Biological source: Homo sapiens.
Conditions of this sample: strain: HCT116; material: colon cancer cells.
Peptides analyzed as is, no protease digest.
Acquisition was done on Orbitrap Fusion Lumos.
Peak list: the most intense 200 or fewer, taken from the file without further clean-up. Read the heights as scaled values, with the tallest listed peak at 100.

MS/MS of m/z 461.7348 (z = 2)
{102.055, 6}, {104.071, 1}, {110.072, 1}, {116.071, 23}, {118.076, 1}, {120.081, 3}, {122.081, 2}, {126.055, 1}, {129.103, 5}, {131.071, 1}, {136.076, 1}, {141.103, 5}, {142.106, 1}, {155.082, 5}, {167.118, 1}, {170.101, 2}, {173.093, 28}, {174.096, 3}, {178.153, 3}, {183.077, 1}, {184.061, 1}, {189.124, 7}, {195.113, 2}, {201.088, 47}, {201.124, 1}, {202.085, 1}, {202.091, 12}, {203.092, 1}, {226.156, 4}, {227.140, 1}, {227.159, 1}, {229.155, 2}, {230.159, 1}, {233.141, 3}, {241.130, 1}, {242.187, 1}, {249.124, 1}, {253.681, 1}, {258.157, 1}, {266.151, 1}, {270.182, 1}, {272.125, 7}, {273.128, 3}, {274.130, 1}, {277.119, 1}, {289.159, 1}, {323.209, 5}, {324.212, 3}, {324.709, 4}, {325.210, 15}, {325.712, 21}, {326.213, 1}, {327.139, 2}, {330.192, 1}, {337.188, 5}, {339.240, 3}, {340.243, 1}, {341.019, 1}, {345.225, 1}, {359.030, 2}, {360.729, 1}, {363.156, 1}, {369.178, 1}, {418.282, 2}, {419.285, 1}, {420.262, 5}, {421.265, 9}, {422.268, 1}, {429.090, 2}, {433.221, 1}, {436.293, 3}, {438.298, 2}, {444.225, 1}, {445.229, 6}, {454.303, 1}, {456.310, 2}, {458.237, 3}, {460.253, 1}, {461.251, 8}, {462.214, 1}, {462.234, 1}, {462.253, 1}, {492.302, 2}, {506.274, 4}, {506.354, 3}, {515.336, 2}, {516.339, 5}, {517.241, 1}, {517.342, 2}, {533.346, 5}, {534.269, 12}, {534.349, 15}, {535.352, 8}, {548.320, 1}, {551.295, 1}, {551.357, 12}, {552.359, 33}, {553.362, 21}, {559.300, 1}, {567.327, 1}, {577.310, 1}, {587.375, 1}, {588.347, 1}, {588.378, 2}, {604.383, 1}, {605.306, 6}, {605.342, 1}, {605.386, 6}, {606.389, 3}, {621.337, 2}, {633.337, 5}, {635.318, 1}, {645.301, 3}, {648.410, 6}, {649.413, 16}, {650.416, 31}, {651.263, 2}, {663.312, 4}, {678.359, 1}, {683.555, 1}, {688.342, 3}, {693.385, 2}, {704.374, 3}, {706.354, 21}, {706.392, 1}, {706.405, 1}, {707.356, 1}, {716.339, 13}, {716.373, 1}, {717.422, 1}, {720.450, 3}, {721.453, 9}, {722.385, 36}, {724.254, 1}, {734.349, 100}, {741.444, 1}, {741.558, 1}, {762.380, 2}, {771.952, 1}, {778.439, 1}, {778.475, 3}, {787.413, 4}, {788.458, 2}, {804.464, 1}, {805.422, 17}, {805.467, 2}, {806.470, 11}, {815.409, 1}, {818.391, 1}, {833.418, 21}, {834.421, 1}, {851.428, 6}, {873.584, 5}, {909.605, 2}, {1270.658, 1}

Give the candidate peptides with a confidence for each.
AETRFEVA
Probability: 0.99

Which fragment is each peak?
b6 (734.349), b2 (201.088), y6 (722.385), a2 (173.093), a6 (706.354), b7 (833.418), a7 (805.422), b6-H2O (716.339), internal ETRF (534.269), b2 isotope (202.091), y2 (189.124), y7 (851.428), b5 (605.306), E immonium (102.055), F immonium (120.081), y6-H2O (704.374), b4 (458.237), a2 isotope (174.096), y5 (621.337), a5 (577.310), b2 2nd isotope (203.092), b7-H2O (815.409), b2-H2O (183.077), internal RFE (433.221), a6 isotope (707.356), b7 isotope (834.421)
Further peaks fit a co-eluting peptide: AEAPPPKIP [z=2] - y1 (116.071), y2 (229.155), b3 (272.125), b4 (369.178), y4 (454.303), y5 (551.357), y6 (648.410), b8 (804.464)